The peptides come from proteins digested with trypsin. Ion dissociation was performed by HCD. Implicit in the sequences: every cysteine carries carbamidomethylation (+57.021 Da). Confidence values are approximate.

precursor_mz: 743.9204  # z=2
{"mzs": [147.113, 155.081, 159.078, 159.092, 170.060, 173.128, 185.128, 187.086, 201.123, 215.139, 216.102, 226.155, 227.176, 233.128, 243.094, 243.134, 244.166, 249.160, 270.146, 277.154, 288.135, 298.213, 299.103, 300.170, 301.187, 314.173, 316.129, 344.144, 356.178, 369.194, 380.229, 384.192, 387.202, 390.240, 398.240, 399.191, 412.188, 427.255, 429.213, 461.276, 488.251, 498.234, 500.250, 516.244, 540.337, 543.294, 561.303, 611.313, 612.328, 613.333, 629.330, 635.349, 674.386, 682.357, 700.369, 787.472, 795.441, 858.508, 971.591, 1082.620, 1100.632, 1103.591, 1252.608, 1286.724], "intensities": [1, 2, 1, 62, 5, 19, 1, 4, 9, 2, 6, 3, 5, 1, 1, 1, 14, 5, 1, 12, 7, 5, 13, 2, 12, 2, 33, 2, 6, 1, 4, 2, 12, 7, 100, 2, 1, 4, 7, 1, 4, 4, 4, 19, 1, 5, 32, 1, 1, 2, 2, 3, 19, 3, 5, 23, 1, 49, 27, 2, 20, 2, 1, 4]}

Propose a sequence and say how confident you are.
SLWEIALLYPGPK
How sure: high

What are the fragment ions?
y4+ (398.240), imm W (159.092), y8+ (858.508), WE internal (316.129), y5+ (561.303), y9+ (971.591), y7+ (787.472), y10+ (1100.632), b4+ (516.244), y6+ (674.386), a2+ (173.128), y2+ (244.166), LY internal (277.154), b3+ (387.202), y3+ (301.187), b2+ (201.123), LLY internal (390.240), LWE internal (429.213), WE-CO internal (288.135), IAL internal (298.213), LY-CO internal (249.160), b6+ (700.369), LL internal (227.176), y11+ (1286.724), b4-H2O+ (498.234), y4-H2O+ (380.229), a4+ (488.251), WEIA internal (500.250), EIAL internal (427.255), y2-H2O+ (226.155), b6-H2O+ (682.357), y11-NH3++ (635.349), b5+ (629.330), PG internal (155.081), LW internal (300.170), EI-CO internal (215.139), EIA internal (314.173), y10-H2O+ (1082.620), b5-H2O+ (611.313), b7-H2O+ (795.441), y1+ (147.113), EI internal (243.134), ALLY internal (461.276), b3-H2O+ (369.194), IA internal (185.128)

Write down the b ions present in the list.
b2, b3, b4, b5 and b6.

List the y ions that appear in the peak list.
y1, y2, y3, y4, y5, y6, y7, y8, y9, y10 and y11.